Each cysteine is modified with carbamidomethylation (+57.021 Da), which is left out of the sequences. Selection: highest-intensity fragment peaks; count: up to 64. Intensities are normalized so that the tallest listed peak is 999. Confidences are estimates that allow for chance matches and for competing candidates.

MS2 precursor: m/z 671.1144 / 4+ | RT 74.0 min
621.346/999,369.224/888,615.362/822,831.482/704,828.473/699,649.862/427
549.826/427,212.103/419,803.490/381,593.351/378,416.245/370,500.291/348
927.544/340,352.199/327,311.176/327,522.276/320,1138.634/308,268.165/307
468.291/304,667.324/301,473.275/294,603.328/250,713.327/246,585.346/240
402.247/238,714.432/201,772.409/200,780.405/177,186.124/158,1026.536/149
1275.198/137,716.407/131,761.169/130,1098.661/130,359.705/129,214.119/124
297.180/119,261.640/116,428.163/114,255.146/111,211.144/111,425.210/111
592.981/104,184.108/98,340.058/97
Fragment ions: 369.224 y3 +PPR, 468.291 y4 +V, 615.362 y5 +F, 714.432 y6 +V, 828.473 y7 +N, 927.544 y8 +V, 1138.634 y10 +PN, 522.276 b4, 261.640 b4++, 621.346 b5 +V, 311.176 b5++, 359.705 b6++ +P, 831.482 b7 +I, 416.245 b7++, 500.291 b9++ +PA, 1098.661 b10 +V, 549.826 b10++, 585.346 b11++ +A, 649.862 b12++ +E, 772.409 b14++ +MN, 255.146 y2-NH3, 352.199 y3-NH3, 184.108 b3-H2O++, 603.328 b5-H2O, 593.351 a5, 803.490 a7, 186.124 int NV-CO, 211.144 int PI, 212.103 int NP, 214.119 int NV, 268.165 int PAV
Proposed peptides:
1. RDLHVPIPAVAEMNPNVNVFVPPR, 99%
Modified residues: none
Chemical formula: C121H193N35O32S
Error: +0.5 ppm
Backbone bonds with an ion: 15 of 23
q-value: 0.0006
Observed mass: 2680.428 Da
Peptide ends: one end was not made by the enzyme
Order taken from the database: R1-H4, P8-A9, M13-N14, P15-N16, P22-R24

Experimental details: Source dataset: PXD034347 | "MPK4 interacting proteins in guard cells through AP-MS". The material is from Arabidopsis thaliana. Recorded for this sample: treatment: bait: anti-FLAG immunoprecipitation; extract: anti-FLAG immunoprecipitate. enzyme=trypsin. Instrument: Q Exactive; fragmentation: HCD.